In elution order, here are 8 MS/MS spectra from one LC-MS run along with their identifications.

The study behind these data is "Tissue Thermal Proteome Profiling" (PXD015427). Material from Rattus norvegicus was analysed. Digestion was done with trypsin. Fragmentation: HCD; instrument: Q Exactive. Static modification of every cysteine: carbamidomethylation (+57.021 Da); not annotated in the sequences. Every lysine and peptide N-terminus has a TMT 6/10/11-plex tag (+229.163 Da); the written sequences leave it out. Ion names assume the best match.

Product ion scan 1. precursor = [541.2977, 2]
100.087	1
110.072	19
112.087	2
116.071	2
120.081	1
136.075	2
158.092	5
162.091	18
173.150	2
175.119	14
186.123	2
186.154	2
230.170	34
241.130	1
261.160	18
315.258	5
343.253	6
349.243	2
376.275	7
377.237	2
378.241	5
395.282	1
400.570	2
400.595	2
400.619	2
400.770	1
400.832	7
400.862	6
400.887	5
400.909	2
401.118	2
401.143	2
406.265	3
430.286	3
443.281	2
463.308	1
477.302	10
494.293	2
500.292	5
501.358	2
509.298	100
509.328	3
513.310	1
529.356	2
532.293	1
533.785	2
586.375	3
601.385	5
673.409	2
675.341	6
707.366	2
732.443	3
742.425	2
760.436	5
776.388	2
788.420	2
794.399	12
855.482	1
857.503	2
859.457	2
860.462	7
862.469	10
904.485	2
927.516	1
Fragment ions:
m/z 509.298: precursor-CH4SO++
m/z 230.170: cleaved tag
m/z 175.119: y(1)
m/z 675.341: y(7)-CH4SO
m/z 343.253: b(1)
m/z 315.258: a(1)
m/z 760.436: b(6)
m/z 158.092: y(1)-NH3
m/z 430.286: b(2)
m/z 732.443: a(6)
m/z 586.375: b(4)
m/z 501.358: a(3)
m/z 112.087: imm(R-NH3)
m/z 673.409: b(5)
m/z 742.425: b(6)-H2O
m/z 529.356: b(3)
m/z 532.293: precursor-H2O++
Ranking:
#1 LSVGSSM(+15.99)R, good
Share of listed intensity explained: 50%
Precursor neutral mass: 1080.581 Da

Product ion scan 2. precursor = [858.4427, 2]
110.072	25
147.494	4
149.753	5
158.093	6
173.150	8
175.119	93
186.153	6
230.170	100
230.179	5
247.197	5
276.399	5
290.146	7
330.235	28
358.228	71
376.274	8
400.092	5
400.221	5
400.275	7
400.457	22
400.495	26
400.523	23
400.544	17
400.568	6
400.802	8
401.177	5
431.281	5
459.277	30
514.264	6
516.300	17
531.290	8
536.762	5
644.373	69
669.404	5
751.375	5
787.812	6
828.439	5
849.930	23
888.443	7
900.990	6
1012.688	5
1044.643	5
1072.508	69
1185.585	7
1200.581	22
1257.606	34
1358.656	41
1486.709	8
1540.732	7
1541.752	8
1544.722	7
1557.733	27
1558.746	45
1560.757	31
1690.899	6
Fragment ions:
m/z 230.170: cleaved tag
m/z 175.119: y(1)
m/z 358.228: b(1)
m/z 644.373: y(5)
m/z 1072.508: b(8)
m/z 1358.656: y(12)
m/z 1257.606: y(11)
m/z 459.277: b(2)
m/z 330.235: a(1)
m/z 849.930: precursor-NH3++
m/z 1200.581: y(10)
m/z 516.300: b(3)
m/z 1541.752: b(12)
m/z 531.290: y(4)
m/z 1185.585: b(9)
m/z 290.146: y(2)
m/z 888.443: y(7)
m/z 158.093: y(1)-NH3
m/z 514.264: y(4)-NH3
m/z 431.281: a(2)
m/z 828.439: b(6)
m/z 401.177: y(3)-NH3
Ranking:
#1 QTGPSQEDILQDR, firm
Share of listed intensity explained: 65%
Precursor neutral mass: 1714.871 Da

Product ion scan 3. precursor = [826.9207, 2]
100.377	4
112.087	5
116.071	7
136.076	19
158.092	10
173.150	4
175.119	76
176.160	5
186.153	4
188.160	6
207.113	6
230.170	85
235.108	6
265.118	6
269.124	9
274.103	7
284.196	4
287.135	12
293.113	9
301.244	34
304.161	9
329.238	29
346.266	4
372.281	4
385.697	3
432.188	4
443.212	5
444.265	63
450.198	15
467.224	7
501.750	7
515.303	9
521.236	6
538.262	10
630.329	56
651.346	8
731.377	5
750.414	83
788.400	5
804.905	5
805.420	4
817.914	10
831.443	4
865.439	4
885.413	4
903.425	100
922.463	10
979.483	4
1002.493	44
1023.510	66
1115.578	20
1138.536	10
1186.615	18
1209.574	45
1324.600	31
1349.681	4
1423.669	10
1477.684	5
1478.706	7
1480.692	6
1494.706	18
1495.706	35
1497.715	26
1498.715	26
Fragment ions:
m/z 903.425: b(7)
m/z 230.170: cleaved tag
m/z 750.414: y(6)
m/z 175.119: y(1)
m/z 1023.510: y(9)
m/z 444.265: b(2)
m/z 630.329: b(4)
m/z 1209.574: y(11)
m/z 1002.493: b(8)
m/z 301.244: a(1)
m/z 1324.600: y(12)
m/z 329.238: b(1)
m/z 1115.578: b(9)
m/z 136.076: imm(Y)
m/z 1186.615: b(10)
m/z 450.198: y(3)-NH3
m/z 287.135: y(2)-NH3
m/z 1138.536: y(10)
m/z 538.262: y(4)
m/z 817.914: precursor-H2O++
m/z 158.092: y(1)-NH3
m/z 922.463: y(8)
m/z 515.303: b(3)
m/z 304.161: y(2)
m/z 293.113: internal-YE
m/z 651.346: y(5)
m/z 467.224: y(3)
m/z 274.103: internal-DTG
m/z 207.113: internal-AY-CO
m/z 521.236: y(4)-NH3
m/z 265.118: internal-YE-CO
m/z 235.108: internal-AY
m/z 112.087: imm(R-NH3)
m/z 788.400: b(6)
m/z 731.377: b(5)
m/z 1349.681: b(11)
m/z 885.413: b(7)-H2O
m/z 865.439: y(7)
m/z 284.196: internal-VLA
Ranking:
#1 VDADTGDVLAYER, firm
Share of listed intensity explained: 82%
Precursor neutral mass: 1651.827 Da

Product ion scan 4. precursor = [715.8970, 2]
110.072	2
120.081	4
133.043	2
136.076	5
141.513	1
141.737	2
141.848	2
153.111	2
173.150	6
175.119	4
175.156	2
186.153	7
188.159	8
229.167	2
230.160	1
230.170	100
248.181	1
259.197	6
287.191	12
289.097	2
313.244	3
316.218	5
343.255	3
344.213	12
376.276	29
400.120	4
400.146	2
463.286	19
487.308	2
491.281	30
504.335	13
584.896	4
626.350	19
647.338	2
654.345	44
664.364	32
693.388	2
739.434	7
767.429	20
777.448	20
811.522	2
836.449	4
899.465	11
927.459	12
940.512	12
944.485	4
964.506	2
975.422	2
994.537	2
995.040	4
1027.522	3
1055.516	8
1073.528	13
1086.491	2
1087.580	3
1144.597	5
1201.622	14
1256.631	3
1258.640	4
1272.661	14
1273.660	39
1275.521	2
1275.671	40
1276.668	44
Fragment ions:
m/z 230.170: cleaved tag
m/z 654.345: b(4)
m/z 664.364: y(3)
m/z 491.281: b(3)
m/z 376.276: y(1)
m/z 767.429: b(5)
m/z 777.448: y(4)
m/z 463.286: a(3)
m/z 626.350: a(4)
m/z 504.335: y(2)
m/z 344.213: b(2)
m/z 287.191: b(1)
m/z 940.512: y(5)
m/z 927.459: b(6)
m/z 899.465: a(6)
m/z 1055.516: b(7)
m/z 739.434: a(5)
m/z 259.197: a(1)
m/z 1144.597: y(7)
m/z 136.076: imm(Y)
m/z 316.218: a(2)
m/z 120.081: imm(F)
m/z 1087.580: y(6)
m/z 1027.522: a(7)
m/z 487.308: y(2)-NH3
m/z 133.043: imm(C(cam))
m/z 289.097: internal-CQ
m/z 647.338: y(3)-NH3
Ranking:
#1 GGFYLCQK, firm
Share of listed intensity explained: 63%
Precursor neutral mass: 1429.779 Da

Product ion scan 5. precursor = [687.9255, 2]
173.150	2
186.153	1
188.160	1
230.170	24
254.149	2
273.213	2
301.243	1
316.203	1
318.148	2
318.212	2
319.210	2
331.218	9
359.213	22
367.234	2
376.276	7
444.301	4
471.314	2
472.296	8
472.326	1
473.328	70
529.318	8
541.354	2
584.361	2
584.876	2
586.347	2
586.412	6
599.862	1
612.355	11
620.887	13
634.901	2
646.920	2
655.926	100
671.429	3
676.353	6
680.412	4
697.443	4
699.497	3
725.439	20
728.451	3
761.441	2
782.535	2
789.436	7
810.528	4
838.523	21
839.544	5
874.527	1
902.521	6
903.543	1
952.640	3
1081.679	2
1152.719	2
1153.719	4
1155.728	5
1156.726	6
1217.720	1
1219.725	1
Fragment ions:
m/z 655.926: precursor-CH4SO++
m/z 473.328: y(2)
m/z 230.170: cleaved tag
m/z 359.213: b(1)
m/z 838.523: b(6)-CH4SO
m/z 725.439: b(5)-CH4SO
m/z 612.355: b(4)-CH4SO
m/z 331.218: a(1)
m/z 472.296: b(2)
m/z 529.318: b(3)
m/z 789.436: b(5)
m/z 376.276: y(1)
m/z 586.412: y(3)
m/z 676.353: b(4)
m/z 902.521: b(6)
m/z 444.301: a(2)
m/z 952.640: y(7)-CH4SO
m/z 699.497: y(4)
m/z 761.441: a(5)
m/z 782.535: y(5)-CH4SO
m/z 318.148: internal-LGM(+15.99)
m/z 874.527: a(6)
Ranking:
#1 ELGM(+15.99)LIPK, firm
Share of listed intensity explained: 79%
Precursor neutral mass: 1373.836 Da

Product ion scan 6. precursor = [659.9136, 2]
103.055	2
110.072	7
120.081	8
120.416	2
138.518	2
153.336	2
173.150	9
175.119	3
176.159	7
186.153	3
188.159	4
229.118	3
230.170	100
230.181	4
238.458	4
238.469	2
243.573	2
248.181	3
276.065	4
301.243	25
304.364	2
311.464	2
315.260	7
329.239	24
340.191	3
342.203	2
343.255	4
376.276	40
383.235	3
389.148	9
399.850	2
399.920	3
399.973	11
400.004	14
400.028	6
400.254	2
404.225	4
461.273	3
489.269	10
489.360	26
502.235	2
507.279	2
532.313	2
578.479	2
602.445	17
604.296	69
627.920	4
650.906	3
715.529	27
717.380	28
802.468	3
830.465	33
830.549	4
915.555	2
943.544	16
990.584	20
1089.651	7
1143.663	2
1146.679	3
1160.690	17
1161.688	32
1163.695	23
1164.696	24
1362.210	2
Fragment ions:
m/z 230.170: cleaved tag
m/z 604.296: b(3)
m/z 376.276: y(1)
m/z 830.465: b(5)
m/z 717.380: b(4)
m/z 715.529: y(4)
m/z 489.360: y(2)
m/z 301.243: a(1)
m/z 329.239: b(1)
m/z 990.584: y(6)
m/z 602.445: y(3)
m/z 943.544: b(6)
m/z 489.269: b(2)
m/z 389.148: internal-CDL
m/z 276.065: internal-CD
m/z 830.549: y(5)
m/z 650.906: precursor-H2O++
m/z 229.118: internal-DL
m/z 461.273: a(2)
m/z 802.468: a(5)
m/z 915.555: a(6)
m/z 342.203: internal-DLL
m/z 502.235: internal-CDLL
Ranking:
#1 VCDLLLK, firm
Share of listed intensity explained: 65%
Precursor neutral mass: 1317.813 Da

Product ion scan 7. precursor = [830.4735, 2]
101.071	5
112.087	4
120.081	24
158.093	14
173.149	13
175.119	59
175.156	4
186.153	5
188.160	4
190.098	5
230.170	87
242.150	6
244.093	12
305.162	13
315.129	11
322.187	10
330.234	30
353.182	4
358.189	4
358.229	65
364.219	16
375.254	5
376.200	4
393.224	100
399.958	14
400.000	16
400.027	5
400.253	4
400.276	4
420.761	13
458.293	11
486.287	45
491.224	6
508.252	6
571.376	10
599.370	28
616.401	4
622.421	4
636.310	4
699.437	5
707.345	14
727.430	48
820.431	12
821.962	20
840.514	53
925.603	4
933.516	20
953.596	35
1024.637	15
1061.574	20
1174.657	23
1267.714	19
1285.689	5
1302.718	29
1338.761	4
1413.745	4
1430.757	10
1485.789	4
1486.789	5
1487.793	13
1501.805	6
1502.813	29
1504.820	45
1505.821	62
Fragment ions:
m/z 393.224: y(3)
m/z 230.170: cleaved tag
m/z 358.229: b(1)
m/z 175.119: y(1)
m/z 840.514: b(5)
m/z 727.430: b(4)
m/z 486.287: b(2)
m/z 953.596: b(6)
m/z 330.234: a(1)
m/z 1302.718: y(11)
m/z 599.370: b(3)
m/z 120.081: imm(F)
m/z 1174.657: y(10)
m/z 933.516: y(8)
m/z 1061.574: y(9)
m/z 821.962: precursor-NH3++
m/z 1267.714: b(9)
m/z 1024.637: b(7)
m/z 158.093: y(1)-NH3
m/z 707.345: y(6)
m/z 305.162: y(2)-NH3
m/z 244.093: internal-QD
m/z 820.431: y(7)
m/z 315.129: internal-AQD
m/z 458.293: a(2)
m/z 322.187: y(2)
m/z 571.376: a(3)
m/z 508.252: y(4)
m/z 242.150: internal-QL
m/z 491.224: y(4)-NH3
m/z 101.071: imm(Q)
m/z 1285.689: y(11)-NH3
m/z 699.437: a(4)
m/z 376.200: y(3)-NH3
m/z 112.087: imm(R-NH3)
m/z 925.603: a(6)
m/z 636.310: y(5)
m/z 1338.761: b(10)
Ranking:
#1 QQLQLLAQDAFR, firm
Share of listed intensity explained: 75%
Precursor neutral mass: 1658.932 Da

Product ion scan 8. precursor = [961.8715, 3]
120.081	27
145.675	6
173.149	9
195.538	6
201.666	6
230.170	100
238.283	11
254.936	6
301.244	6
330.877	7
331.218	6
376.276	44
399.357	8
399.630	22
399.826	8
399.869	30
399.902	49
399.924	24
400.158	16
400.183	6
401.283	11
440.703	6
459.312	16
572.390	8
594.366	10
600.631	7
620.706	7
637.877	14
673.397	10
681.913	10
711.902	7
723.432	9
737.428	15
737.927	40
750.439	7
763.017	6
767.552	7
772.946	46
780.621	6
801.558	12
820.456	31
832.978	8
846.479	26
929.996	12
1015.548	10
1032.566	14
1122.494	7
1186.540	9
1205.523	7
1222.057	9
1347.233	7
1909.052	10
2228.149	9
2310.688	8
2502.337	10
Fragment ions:
m/z 230.170: cleaved tag
m/z 772.946: b(11)++
m/z 376.276: y(1)
m/z 120.081: imm(F)
m/z 846.479: b(12)++
m/z 459.312: y(2)-CH4SO
m/z 737.428: b(10)++
m/z 637.877: b(8)++
m/z 801.558: b(3)
m/z 401.283: b(3)++
m/z 594.366: b(7)++
m/z 673.397: b(9)++
m/z 750.439: y(4)
m/z 331.218: b(1)
Ranking:
#1 TLKPGTMSAQAFLEEANLM(+15.99)K, firm
Share of listed intensity explained: 42%
Precursor neutral mass: 2882.593 Da